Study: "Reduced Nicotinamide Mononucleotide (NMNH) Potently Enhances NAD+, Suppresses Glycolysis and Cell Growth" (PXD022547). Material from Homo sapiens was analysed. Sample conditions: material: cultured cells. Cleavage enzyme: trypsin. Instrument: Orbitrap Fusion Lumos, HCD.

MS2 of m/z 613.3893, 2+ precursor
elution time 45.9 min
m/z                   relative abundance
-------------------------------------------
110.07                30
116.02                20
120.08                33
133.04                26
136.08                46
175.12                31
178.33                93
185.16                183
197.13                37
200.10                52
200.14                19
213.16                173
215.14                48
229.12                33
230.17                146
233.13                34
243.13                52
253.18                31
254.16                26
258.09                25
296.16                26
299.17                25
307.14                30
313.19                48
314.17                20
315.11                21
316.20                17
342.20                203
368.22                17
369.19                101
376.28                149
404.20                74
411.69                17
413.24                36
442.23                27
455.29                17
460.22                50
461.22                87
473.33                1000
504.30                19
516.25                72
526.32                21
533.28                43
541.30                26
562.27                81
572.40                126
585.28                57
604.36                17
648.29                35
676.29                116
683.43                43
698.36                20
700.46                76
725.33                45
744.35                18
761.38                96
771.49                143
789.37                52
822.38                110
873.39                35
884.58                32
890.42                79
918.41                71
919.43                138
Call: LVEIAQVPK(tmt)
Chance of being right: 99%
Alternative assignments: nothing close
Modifications: a TMT 6/10/11-plex tag on K9
Formula: C54[13C]4H101N12[15N]O15
Intensity explained: 58%
Bonds covered: 7 of 8
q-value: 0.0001
Protein: UTP--glucose-1-phosphate uridylyltransferase (UGP2, Q16851)
Protein positions: 304-312
Residues whose order the peaks leave open: L1-V2
Fragment matches:
473.33,y2
342.20,b3
185.16,a2
213.16,b2
376.28,y1
230.17,tag ion
771.49,y5
572.40,y3
700.46,y4
243.13,internal EI
200.10,internal AQ
313.19,internal IAQ
215.14,internal EI-CO
683.43,y4-NH3
197.13,internal VP
413.24,internal VEIA
229.12,internal VE
884.58,y6
442.23,internal EIAQ
296.16,internal EIA-H2O
299.17,internal AQV
526.32,b5
314.17,internal EIA
455.29,b4